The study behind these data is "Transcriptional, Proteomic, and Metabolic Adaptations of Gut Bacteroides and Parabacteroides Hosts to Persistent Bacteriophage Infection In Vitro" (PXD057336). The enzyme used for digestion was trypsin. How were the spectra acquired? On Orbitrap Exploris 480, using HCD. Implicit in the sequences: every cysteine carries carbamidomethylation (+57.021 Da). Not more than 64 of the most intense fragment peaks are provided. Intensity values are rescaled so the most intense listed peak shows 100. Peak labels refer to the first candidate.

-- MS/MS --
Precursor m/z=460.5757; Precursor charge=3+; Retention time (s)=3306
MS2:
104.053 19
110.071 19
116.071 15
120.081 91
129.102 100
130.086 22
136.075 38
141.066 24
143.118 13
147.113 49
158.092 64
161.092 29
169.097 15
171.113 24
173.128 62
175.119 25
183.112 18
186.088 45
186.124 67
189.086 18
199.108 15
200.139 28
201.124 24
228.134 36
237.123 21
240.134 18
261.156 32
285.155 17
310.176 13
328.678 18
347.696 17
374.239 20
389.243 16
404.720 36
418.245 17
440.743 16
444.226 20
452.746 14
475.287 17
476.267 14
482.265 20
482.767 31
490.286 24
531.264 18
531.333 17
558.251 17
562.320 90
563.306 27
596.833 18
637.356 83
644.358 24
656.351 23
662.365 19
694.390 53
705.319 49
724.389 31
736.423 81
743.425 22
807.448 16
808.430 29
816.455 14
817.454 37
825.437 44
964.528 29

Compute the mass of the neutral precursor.
Taking the proton mass 1.00728 off the m/z and then multiplying by 3 gives 1378.705 Da.

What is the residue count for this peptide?
Number of residues: 12.

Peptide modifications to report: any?
No, nothing to report.

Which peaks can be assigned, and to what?
mz,ion
147.113,y1+
261.156,y2+
374.239,y3+
475.287,y4+
562.320,y5+
558.251,b5+
705.319,b6+
129.102,y1-H2O+
130.086,y1-NH3+
120.081,immonium F

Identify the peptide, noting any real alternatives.
DNAKEFISTLNK
Confidence in the match: 0.99